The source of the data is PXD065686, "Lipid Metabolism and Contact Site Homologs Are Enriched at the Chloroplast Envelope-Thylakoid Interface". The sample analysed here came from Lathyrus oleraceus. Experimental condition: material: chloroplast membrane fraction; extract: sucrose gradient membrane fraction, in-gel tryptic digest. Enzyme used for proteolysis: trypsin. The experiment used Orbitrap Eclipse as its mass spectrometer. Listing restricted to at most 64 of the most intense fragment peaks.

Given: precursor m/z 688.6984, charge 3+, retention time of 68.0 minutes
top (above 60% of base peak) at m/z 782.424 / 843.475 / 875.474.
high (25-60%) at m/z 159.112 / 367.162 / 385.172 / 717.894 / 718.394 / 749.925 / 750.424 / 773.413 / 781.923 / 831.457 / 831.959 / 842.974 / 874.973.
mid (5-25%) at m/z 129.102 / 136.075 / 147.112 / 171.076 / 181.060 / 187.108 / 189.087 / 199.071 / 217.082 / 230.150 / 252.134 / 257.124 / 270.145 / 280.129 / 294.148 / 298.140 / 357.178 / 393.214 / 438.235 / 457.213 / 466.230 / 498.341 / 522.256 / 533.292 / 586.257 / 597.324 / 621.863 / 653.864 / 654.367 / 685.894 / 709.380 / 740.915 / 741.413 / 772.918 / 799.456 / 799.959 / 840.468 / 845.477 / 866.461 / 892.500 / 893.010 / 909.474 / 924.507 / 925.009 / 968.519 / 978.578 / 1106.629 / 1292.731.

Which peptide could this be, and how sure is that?
ESVSVQQLQRPLIEYM[+15.9949]K
Confidence in the match: 0.99

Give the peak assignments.
129.102,y1-H2O
136.075,immonium Y
147.112,y1
189.087,a2
199.071,b2-H2O
217.082,b2
230.150,y2-CH4SO
294.148,y2
298.140,b3-H2O
385.172,b4-H2O
393.214,y3-CH4SO
457.213,y3
522.256,y4-CH4SO
533.292,y8++
586.257,y4
597.324,y9++
621.863,y10-CH4SO++
653.864,y10++
654.367,y10++ 13C
685.894,y11-CH4SO++
709.380,y11-NH3++
717.894,y11++
718.394,y11++ 13C
749.925,y12-CH4SO++
750.424,y12-CH4SO++ 13C
772.918,y12-H2O++
773.413,y12-NH3++
781.923,y12++
782.424,y12++ 13C
799.456,y13-CH4SO++
799.959,y13-CH4SO++ 13C
831.457,y13++
831.959,y13++ 13C
842.974,y14-CH4SO++
843.475,y14-CH4SO++ 13C
845.477,y7-CH4SO
866.461,y14-NH3++
874.973,y14++
875.474,y14++ 13C
909.474,y7
924.507,y15++
925.009,y15++ 13C

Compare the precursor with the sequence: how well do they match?
The calculated m/z comes out at 688.6980, for an error of +0.6 ppm.

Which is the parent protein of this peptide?
Uncharacterized protein (KIW84_062968, A0A9D4W8E9, Pisum sativum), residues 36 to 52.